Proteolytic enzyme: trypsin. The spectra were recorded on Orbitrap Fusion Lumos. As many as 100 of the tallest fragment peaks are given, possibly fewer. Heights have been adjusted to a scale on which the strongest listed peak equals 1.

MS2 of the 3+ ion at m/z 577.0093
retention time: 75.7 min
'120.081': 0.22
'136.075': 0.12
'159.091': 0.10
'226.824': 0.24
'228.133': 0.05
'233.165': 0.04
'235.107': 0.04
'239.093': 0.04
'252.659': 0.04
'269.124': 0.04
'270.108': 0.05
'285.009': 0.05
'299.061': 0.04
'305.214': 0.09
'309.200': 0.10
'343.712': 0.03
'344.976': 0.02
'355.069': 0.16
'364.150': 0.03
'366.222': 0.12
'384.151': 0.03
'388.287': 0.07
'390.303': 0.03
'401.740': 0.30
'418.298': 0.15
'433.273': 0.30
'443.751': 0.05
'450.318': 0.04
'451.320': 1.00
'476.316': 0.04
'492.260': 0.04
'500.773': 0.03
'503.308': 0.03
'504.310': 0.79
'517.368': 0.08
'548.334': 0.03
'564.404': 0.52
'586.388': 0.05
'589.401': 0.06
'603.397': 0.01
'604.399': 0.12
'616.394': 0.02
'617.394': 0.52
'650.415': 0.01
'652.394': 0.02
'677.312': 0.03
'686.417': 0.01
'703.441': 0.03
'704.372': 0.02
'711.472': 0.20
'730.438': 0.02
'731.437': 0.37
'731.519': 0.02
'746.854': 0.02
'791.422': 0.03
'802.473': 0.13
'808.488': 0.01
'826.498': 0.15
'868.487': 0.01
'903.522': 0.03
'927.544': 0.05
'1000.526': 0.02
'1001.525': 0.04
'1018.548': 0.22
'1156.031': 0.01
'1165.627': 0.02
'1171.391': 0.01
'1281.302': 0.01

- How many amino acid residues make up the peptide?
  It contains 10 residues.

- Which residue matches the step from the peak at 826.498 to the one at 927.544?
  That is a gap of 101.046, so it matches threonine (T) (residue mass 101.048).

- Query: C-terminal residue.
  Lysine (K).

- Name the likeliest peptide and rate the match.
  * (+304.21)-QALNATDFLK(+304.21) (99%)

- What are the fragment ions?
  120.081 [immonium F], 228.133 [internal LN], 305.214 [intact tag], 364.150 [internal TDF], 433.273 [b1], 451.320 [y1], 476.316 [a2], 504.310 [b2], 564.404 [y2], 589.401 [a3], 617.394 [b3], 703.441 [a4], 711.472 [y3], 731.437 [b4], 802.473 [b5], 808.488 [y4-18], 826.498 [y4], 903.522 [b6], 927.544 [y5], 1001.525 [b7-17], 1018.548 [b7], 1165.627 [b8]

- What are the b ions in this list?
  b1, b2, b3, b4, b5, b6, b7 and b8.

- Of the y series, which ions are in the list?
  y1, y2, y3, y4 and y5.

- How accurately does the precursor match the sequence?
  The m/z should be 577.0095 in theory, so the error is -0.4 ppm.

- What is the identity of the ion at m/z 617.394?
  The ion b3 gives the peak at m/z 617.394; it corresponds to the first 3 residues (QAL), charge 1+.